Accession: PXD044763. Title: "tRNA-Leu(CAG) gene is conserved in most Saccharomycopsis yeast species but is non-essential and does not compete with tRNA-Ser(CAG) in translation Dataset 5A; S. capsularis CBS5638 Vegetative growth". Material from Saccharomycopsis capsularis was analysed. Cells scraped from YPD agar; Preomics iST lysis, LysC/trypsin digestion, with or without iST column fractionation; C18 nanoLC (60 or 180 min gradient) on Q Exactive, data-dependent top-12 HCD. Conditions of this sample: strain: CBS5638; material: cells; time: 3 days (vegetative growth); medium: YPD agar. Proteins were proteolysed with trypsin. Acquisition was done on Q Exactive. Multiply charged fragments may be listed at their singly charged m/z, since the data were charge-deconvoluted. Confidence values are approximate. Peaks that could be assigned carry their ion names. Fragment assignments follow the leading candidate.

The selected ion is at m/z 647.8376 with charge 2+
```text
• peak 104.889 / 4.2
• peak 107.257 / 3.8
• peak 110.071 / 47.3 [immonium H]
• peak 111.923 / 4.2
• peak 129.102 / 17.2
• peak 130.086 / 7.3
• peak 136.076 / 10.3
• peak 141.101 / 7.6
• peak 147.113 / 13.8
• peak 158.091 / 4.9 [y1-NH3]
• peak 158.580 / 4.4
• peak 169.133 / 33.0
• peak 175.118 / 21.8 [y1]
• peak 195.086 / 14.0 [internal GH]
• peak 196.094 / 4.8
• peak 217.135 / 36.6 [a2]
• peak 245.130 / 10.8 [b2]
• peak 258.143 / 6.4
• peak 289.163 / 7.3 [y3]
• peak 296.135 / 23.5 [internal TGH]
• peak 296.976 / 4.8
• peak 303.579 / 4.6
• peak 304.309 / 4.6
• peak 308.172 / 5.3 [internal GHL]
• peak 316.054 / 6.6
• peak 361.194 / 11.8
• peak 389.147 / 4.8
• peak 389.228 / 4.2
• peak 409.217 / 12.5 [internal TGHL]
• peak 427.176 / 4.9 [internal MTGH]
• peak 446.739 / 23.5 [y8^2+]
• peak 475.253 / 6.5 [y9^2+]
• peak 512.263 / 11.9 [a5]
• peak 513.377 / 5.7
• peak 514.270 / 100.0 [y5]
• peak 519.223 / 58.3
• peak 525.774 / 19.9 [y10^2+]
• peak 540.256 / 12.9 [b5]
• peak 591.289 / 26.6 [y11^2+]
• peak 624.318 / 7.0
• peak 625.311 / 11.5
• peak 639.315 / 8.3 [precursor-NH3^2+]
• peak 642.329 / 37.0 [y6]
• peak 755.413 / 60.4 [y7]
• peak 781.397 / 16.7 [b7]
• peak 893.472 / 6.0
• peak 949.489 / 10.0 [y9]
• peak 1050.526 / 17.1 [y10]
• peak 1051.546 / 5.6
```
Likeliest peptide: IMTGHLQPQGGR
Probability: 99%
Alternatives: none in contention
Modifications: none
Molecular formula: C54H91N19O16S
Theoretical neutral mass: 1293.6612 Da
Precursor error: -0.4 ppm
Cleavages seen: 9 of 11
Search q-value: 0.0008
Residues whose order the peaks leave open: P8-Q9